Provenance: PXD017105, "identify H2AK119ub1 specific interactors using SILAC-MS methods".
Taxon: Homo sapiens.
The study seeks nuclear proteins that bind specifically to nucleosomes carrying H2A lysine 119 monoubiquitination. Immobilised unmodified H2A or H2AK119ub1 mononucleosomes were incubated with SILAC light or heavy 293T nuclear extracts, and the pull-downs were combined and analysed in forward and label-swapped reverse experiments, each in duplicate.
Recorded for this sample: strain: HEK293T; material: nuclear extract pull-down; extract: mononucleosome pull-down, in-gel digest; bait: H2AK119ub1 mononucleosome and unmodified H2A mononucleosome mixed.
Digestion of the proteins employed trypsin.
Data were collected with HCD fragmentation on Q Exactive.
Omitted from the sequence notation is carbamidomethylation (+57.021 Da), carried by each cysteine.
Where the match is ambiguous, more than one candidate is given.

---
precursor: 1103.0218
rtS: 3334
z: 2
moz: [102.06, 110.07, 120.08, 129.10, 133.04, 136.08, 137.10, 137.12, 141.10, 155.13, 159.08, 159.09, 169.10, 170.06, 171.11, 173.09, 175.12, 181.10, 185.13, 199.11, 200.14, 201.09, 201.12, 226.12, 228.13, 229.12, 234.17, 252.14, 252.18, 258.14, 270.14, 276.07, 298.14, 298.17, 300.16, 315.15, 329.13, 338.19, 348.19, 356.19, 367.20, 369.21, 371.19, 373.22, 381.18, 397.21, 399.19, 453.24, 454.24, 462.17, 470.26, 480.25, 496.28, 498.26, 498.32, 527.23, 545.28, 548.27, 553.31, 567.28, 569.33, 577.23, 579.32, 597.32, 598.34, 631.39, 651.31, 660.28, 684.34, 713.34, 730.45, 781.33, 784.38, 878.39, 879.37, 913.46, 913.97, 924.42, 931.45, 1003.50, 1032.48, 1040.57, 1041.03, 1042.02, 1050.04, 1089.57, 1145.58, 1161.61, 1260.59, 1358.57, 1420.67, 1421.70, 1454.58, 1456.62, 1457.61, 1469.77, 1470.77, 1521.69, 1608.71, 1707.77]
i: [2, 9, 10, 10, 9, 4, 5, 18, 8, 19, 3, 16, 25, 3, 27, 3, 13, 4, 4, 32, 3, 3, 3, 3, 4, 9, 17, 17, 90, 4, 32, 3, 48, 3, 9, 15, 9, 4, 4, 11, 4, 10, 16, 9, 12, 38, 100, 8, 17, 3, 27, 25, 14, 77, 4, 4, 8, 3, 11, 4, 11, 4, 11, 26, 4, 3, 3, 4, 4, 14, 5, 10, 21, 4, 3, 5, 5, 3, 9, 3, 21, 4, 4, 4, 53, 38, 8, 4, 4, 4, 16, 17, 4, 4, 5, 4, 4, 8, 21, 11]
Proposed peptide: TPAEVVSTCDITFACVSDPK(+8)
Probability: 99%
Competing matches: none in contention
PTMs: a heavy SILAC label on K20; Molecular formula: C87[13C]6H149N21[15N]2O34S2; Mass error: +3.2 ppm; Share of listed intensity explained: 70%; Bonds covered: 17 of 19; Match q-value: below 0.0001; From protein: Cytokine-like nuclear factor N-PAC (GLYR1, Q49A26); Species: Homo sapiens; Measured neutral mass: 2204.029 Da; Order not fixed by the main ion series: T1-P2, T8-C9
Peak identities: 102.06 -> E immonium, 120.08 -> F immonium, 133.04 -> C(cam) immonium, 137.12 -> y1-H2O+, 141.10 -> int(PA-CO), 155.13 -> y1+, 169.10 -> int(PA), 171.11 -> a2+, 173.09 -> int(AE-CO), 181.10 -> b2-H2O+, 199.11 -> b2+, 201.09 -> int(AE), 201.12 -> int(EV-CO), 229.12 -> int(EV), 234.17 -> y2-H2O+, 252.14 -> b3-H2O+, 252.18 -> y2+, 270.14 -> b3+, 276.07 -> int(CD), 298.14 -> int(PAE), 300.16 -> int(AEV), 367.20 -> y3+, 371.19 -> a4+, 381.18 -> b4-H2O+, 397.21 -> int(PAEV), 399.19 -> b4+, 454.24 -> y4+, 462.17 -> int(CVSD), 470.26 -> a5+, 480.25 -> b5-H2O+, 496.28 -> int(PAEVV), 498.26 -> b5+, 553.31 -> y5+, 569.33 -> a6+, 579.32 -> b6-H2O+, 597.32 -> b6+, 684.34 -> b7+, 713.34 -> y6+, 784.38 -> y7+, 931.45 -> y8+, 1032.48 -> y9+, 1145.58 -> y10+, 1260.59 -> y11+, 1521.69 -> y13+, 1608.71 -> y14+, 1707.77 -> y15+